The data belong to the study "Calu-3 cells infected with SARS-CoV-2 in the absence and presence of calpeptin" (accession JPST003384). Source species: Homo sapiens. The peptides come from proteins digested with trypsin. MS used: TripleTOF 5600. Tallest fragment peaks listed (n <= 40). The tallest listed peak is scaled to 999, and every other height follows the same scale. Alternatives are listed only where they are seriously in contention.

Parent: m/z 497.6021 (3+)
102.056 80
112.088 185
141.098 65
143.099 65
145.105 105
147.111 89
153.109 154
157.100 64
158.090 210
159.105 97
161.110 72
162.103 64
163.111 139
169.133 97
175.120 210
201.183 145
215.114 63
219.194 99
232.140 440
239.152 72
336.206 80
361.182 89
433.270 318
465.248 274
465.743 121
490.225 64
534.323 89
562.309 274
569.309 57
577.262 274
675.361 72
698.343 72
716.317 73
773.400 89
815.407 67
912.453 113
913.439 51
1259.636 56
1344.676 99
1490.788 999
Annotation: 175.120 (y1 +R), 232.140 (y2 +G), 361.182 (y3 +E), 490.225 (y4 +E), 577.262 (y5 +S), 465.248 (y8 2+ +PVR), 433.270 (b1 +[iTRAQ8plex]-Q), 562.309 (b2 +E), 1259.636 (b8), 158.090 (y1-NH3), 215.114 (y2-NH3), 815.407 (y7-NH3), 912.453 (y8-NH3), 534.323 (a2), 1490.788 (precursor), 698.343 (int PVRSEE), 102.056 (immonium E), 112.088 (immonium R-NH3)
Top hit: [iTRAQ8plex]-QEPVRSEEGR, confident
Theoretical neutral mass: 1489.7792 Da
Explained intensity: 66%
Protein's organism: Homo sapiens